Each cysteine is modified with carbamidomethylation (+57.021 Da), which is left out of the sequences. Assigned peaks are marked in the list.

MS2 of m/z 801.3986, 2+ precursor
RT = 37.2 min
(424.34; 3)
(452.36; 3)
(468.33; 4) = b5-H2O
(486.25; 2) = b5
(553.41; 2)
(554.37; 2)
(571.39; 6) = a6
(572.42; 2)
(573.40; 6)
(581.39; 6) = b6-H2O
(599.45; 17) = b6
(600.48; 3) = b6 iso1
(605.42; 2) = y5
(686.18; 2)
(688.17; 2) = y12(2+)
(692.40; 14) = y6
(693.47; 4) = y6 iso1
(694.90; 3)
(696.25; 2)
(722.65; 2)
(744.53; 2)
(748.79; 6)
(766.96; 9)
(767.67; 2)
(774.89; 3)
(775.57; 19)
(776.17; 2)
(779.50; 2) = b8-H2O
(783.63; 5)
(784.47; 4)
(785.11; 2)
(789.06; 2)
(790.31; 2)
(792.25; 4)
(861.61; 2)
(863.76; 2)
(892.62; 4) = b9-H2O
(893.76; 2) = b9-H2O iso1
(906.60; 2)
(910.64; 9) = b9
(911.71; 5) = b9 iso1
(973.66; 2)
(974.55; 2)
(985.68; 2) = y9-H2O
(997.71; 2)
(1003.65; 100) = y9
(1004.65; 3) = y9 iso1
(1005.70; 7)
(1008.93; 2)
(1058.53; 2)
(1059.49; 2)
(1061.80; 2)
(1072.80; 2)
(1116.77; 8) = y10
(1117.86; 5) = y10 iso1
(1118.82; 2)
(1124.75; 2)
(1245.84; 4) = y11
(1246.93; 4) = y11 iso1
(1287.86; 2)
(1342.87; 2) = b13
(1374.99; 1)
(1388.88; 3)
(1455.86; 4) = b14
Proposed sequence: GGIEELPTISDDDIK, very high, 99%
Modified residues: none | Molecular formula: C68H112N16O28 | Theoretical neutral mass: 1600.7832 Da | Precursor mass error: -0.3 ppm | Share of listed intensity explained: 63% | Bonds covered: 8 of 14 | From protein: Segregation and condensation protein B (scpB, A0AAE2EHC7) | Measured neutral mass: 1600.783 Da | Residues the ladder does not order: G1-I3, P7-I9

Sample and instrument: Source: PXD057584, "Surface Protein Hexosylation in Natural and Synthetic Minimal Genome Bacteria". Species listed for the study: Mycoplasmoides genitalium G37 and Mycoplasma mycoides subsp. capri str. GM12. Recorded for this sample: strain: JCVI-Syn3A; material: membrane-enriched cell fraction; genotype: synthetic minimal genome; medium: SP4 medium with 3 mg/mL maltose; time: stationary phase; extract: trypsin/Lys-C digest, C18 cleanup. Enzyme: trypsin. Spectra were acquired on LTQ Orbitrap Velos Pro. Expect fragment mass errors of up to 0.5 m/z.